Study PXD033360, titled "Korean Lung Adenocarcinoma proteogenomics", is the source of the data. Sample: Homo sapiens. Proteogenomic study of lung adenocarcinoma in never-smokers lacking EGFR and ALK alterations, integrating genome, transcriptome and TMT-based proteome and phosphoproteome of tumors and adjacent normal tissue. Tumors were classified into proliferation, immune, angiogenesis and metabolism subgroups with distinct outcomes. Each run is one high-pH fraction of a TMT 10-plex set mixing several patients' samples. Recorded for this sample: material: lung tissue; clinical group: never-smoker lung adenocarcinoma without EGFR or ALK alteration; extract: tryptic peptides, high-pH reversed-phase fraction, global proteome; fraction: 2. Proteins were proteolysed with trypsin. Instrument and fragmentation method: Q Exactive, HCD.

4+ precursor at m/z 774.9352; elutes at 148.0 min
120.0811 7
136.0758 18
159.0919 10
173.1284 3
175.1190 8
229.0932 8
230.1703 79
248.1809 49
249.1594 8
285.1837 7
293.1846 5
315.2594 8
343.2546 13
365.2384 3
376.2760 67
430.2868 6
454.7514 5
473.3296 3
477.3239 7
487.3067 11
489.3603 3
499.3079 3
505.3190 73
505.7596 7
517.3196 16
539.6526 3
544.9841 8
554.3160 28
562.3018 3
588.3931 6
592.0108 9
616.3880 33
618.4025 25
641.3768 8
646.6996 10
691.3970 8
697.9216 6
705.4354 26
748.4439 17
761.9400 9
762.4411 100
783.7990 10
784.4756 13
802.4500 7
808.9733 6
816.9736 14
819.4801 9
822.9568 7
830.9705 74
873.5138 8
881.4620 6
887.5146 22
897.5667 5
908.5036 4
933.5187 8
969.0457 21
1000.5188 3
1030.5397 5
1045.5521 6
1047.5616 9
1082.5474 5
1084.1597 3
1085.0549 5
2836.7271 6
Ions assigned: Imm-Y = 136.0758, internal NN = 229.0932, intact tag = 230.1703, a1 = 315.2594, b1 = 343.2546, y1 = 376.2760, b2 = 430.2868, y2-H2O = 487.3067, b3-H2O = 499.3079, y2 = 505.3190, b3 = 517.3196, b13^3+ = 554.3160, a4 = 588.3931, b14^3+ = 592.0108, b4 = 616.3880, y3 = 618.4025, b10^2+ = 641.3768, b11^2+ = 697.9216, y4 = 705.4354, b12^2+ = 762.4411, b6 = 784.4756, y5-NH3 = 802.4500, y5 = 819.4801, b13^2+ = 830.9705, b14^2+ = 887.5146, b7 = 897.5667, y6 = 933.5187, b15^2+ = 969.0457, y7-NH3 = 1030.5397, y7 = 1047.5616
Likeliest peptide: [TMT6plex]-ISSVPAINNRLEHLYLNNNSIEK[TMT6plex]
Confidence: near certain, 99%
Runners-up: -
PTMs: a TMT 6/10/11-plex tag on the N-terminus and a TMT 6/10/11-plex tag on K23
Share of listed intensity explained: 73%
Cleavages seen: 19 of 22
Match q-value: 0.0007
Species: Homo sapiens
Neutral mass: 3095.712 Da
Residues whose order the peaks leave open: P5-A6, N8-R10